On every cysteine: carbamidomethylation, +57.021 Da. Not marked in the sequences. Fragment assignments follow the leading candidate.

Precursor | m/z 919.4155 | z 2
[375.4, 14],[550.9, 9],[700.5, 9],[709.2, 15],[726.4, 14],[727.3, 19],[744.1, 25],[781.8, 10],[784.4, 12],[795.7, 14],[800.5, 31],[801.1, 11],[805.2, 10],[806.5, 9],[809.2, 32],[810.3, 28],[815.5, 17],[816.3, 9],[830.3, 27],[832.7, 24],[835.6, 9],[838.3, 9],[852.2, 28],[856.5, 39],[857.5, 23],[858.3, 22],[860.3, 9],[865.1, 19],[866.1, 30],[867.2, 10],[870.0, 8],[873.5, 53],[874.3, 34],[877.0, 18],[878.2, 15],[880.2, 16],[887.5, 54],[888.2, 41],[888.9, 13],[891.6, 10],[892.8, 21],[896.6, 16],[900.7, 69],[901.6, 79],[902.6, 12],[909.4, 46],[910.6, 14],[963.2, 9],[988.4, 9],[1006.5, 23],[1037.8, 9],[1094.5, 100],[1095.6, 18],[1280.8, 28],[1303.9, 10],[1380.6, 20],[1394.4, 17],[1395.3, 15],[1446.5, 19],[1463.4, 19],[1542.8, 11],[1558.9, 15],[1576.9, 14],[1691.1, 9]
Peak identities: 375.4 (y3 +IDK); 1094.5 (y9); 1280.8 (y10 +W); 870.0 (y15++); 1463.4 (b13); 1576.9 (b14 +I); 726.4 (b7-H2O); 727.3 (b7-NH3); 784.4 (b8-NH3); 1446.5 (b13-NH3); 1095.6 (y9 isotope)
Peptide: VGTADNWGCNM(ox)QIIDK
Assignment confidence: 0.99
Next best: nothing close
PTMs: oxidation on M11; Cleavages seen: 5 of 15; Order taken from the database: G2-N6, G8-I13, D15-K16

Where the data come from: This sample is of Verticillium longisporum origin. The study compares the secreted proteins (exoproteome) of the vascular plant pathogen Verticillium longisporum grown in different media, including non-plant media, pectin-rich simulated xylem medium and xylem sap extracted from Brassica napus. Pre-grown mycelium was shifted into each medium for four days, and supernatant proteins were analysed by gel-based label-free LC-MS/MS. Sample details: strain: Vl43; material: culture supernatant (exoproteome); medium: simulated xylem medium; time: 4 days in test medium after 4 days pre-culture. The proteins had been digested by trypsin. Recorded with CID fragmentation (instrument: LTQ Orbitrap Velos). Fragment masses are of low resolution, good to about 0.5 m/z.